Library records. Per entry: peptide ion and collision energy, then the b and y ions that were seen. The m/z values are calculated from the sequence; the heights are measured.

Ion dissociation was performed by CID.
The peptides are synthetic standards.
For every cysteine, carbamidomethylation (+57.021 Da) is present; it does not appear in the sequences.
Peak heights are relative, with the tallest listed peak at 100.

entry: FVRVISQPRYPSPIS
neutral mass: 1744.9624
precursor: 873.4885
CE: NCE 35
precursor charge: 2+
m/z | I(rel) | assignment
----- | ----- | -----
247.144 | 2 | b2+
316.187 | 10 | y3+
403.219 | 23 | y4+
403.245 | 23 | b3+
410.222 | 2 | y7++
464.274 | 1 | b8++
500.271 | 18 | y5+
502.314 | 7 | b4+
542.325 | 42 | b9++
566.293 | 5 | y10++
615.398 | 16 | b5+
623.856 | 9 | b10++
663.335 | 17 | y6+
672.370 | 9 | y12++
672.383 | 9 | b11++
702.430 | 17 | b6+
715.899 | 19 | b12++
750.420 | 36 | y13++
764.425 | 9 | b13++
799.954 | 15 | y14++
819.436 | 5 | y7+
820.967 | 68 | b14++
830.488 | 100 | b7+
916.489 | 62 | y8+
927.541 | 2 | b8+
1044.547 | 7 | y9+
1083.642 | 10 | b9+
1131.579 | 36 | y10+
1244.663 | 29 | y11+
1246.705 | 7 | b10+
1343.732 | 31 | y12+
1343.758 | 31 | b11+
1430.790 | 1 | b12+
END

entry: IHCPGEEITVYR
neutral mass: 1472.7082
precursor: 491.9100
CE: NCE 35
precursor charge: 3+
m/z | I(rel) | assignment
----- | ----- | -----
175.119 | 2 | y1+
206.094 | 1 | b3++
219.129 | 1 | y3++
251.150 | 2 | b2+
269.653 | 10 | y4++
283.131 | 1 | b5++
326.195 | 14 | y5++
338.182 | 22 | y2+
347.652 | 10 | b6++
390.716 | 4 | y6++
411.181 | 2 | b3+
412.174 | 23 | b7++
437.251 | 22 | y3+
468.716 | 100 | b8++
483.748 | 1 | y8++
508.234 | 1 | b4+
519.240 | 20 | b9++
532.275 | 1 | y9++
538.298 | 75 | y4+
565.255 | 2 | b5+
568.774 | 5 | b10++
612.290 | 2 | y10++
650.306 | 1 | b11++
651.382 | 15 | y5+
680.819 | 1 | y11++
694.298 | 6 | b6+
780.425 | 4 | y6+
823.340 | 21 | b7+
909.468 | 1 | y7+
936.424 | 6 | b8+
1037.472 | 1 | b9+
END

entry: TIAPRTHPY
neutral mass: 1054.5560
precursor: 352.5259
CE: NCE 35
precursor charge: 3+
m/z | I(rel) | assignment
----- | ----- | -----
182.081 | 1 | y1+
208.600 | 1 | y3++
215.139 | 9 | b2+
259.124 | 1 | y4++
270.169 | 1 | b5++
279.134 | 12 | y2+
286.176 | 1 | b3+
320.692 | 1 | b6++
383.229 | 1 | b4+
385.701 | 2 | y6++
416.193 | 1 | y3+
421.219 | 100 | y7++
437.748 | 1 | b8++
477.761 | 21 | y8++
517.241 | 1 | y4+
539.330 | 1 | b5+
640.378 | 1 | b6+
673.342 | 1 | y5+
770.394 | 1 | y6+
777.437 | 1 | b7+
841.432 | 1 | y7+
END

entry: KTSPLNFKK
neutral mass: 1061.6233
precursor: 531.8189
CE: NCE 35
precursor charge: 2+
m/z | I(rel) | assignment
----- | ----- | -----
207.621 | 1 | b4++
230.150 | 7 | b2+
264.163 | 1 | b5++
275.208 | 7 | y2+
317.182 | 7 | b3+
321.184 | 1 | b6++
325.205 | 1 | y5++
373.732 | 7 | y6++
394.719 | 1 | b7++
414.235 | 2 | b4+
417.248 | 9 | y7++
422.276 | 5 | y3+
458.766 | 9 | b8++
467.771 | 32 | y8++
536.319 | 2 | y4+
641.362 | 6 | b6+
649.403 | 2 | y5+
746.456 | 34 | y6+
788.430 | 13 | b7+
833.488 | 53 | y7+
916.525 | 73 | b8+
934.536 | 100 | y8+
END

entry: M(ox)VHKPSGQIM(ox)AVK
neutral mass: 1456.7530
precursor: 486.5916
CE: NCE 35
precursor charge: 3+
m/z | I(rel) | assignment
----- | ----- | -----
147.113 | 2 | y1+
159.113 | 1 | y3++
246.181 | 3 | y2+
247.111 | 7 | b2+
256.636 | 1 | b4++
289.173 | 2 | y5++
317.218 | 2 | y3+
348.679 | 2 | b6++
353.202 | 1 | y6++
377.189 | 2 | b7++
384.170 | 6 | b3+
425.229 | 1 | y8++
441.219 | 10 | b8++
464.254 | 12 | y4+
473.755 | 14 | y9++
497.761 | 4 | b9++
512.265 | 5 | b4+
537.802 | 22 | y10++
571.278 | 8 | b10++
577.338 | 10 | y5+
606.332 | 100 | y11++
606.797 | 100 | b11++
609.318 | 1 | b5+
655.866 | 7 | y12++
656.331 | 29 | b12++
696.350 | 1 | b6+
705.396 | 1 | y6+
753.371 | 2 | b7+
762.418 | 4 | y7+
849.450 | 2 | y8+
881.430 | 1 | b8+
946.503 | 16 | y9+
994.514 | 1 | b9+
1074.598 | 1 | y10+
1212.586 | 1 | b11+
END

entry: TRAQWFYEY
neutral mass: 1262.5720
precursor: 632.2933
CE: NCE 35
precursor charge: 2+
m/z | I(rel) | assignment
----- | ----- | -----
182.081 | 6 | y1+
229.130 | 1 | b4++
258.156 | 3 | b2+
311.124 | 17 | y2+
329.193 | 7 | b3+
395.703 | 1 | b6++
457.252 | 29 | b4+
474.187 | 30 | y3+
477.235 | 11 | b7++
541.756 | 100 | b8++
621.255 | 25 | y4+
643.331 | 40 | b5+
790.399 | 63 | b6+
807.335 | 18 | y5+
935.393 | 10 | y6+
953.463 | 68 | b7+
1006.430 | 5 | y7+
1082.505 | 49 | b8+
1162.532 | 1 | y8+
END

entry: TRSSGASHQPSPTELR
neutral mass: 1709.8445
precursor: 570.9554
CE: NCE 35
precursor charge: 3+
m/z | I(rel) | assignment
----- | ----- | -----
173.098 | 1 | b3++
175.119 | 1 | y1+
209.126 | 1 | y3++
216.614 | 1 | b4++
258.156 | 1 | b2+
280.643 | 1 | b6++
288.203 | 10 | y2+
308.177 | 2 | y5++
324.159 | 1 | b7++
345.188 | 1 | b3+
351.693 | 1 | y6++
392.688 | 13 | b8++
400.219 | 7 | y7++
417.246 | 1 | y3+
456.718 | 100 | b9++
464.248 | 1 | y8++
489.242 | 1 | b5+
505.244 | 2 | b10++
518.293 | 1 | y4+
532.778 | 4 | y9++
548.760 | 4 | b11++
560.279 | 2 | b6+
576.294 | 1 | y10++
597.286 | 1 | b12++
615.346 | 7 | y5+
640.323 | 1 | y12++
647.311 | 5 | b7+
702.378 | 2 | y6+
712.332 | 19 | b14++
727.355 | 1 | y14++
768.874 | 1 | b15++
784.370 | 15 | b8+
799.431 | 71 | y7+
805.406 | 1 | y15++
912.428 | 7 | b9+
927.489 | 3 | y8+
1009.481 | 1 | b10+
1096.513 | 1 | b11+
END

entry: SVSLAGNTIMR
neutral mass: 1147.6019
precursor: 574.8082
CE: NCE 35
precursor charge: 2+
m/z | I(rel) | assignment
----- | ----- | -----
175.119 | 3 | y1+
187.108 | 7 | b2+
274.140 | 6 | b3+
306.159 | 14 | y2+
317.671 | 1 | y5++
346.181 | 1 | y6++
381.700 | 1 | y7++
387.224 | 5 | b4+
419.243 | 7 | y3+
438.242 | 2 | y8++
458.261 | 24 | b5+
481.758 | 54 | y9++
515.282 | 3 | b6+
520.291 | 6 | y4+
531.292 | 1 | y10++
629.325 | 2 | b7+
634.334 | 11 | y5+
691.356 | 100 | y6+
730.373 | 3 | b8+
762.393 | 58 | y7+
843.457 | 5 | b9+
875.477 | 10 | y8+
962.509 | 43 | y9+
974.498 | 6 | b10+
END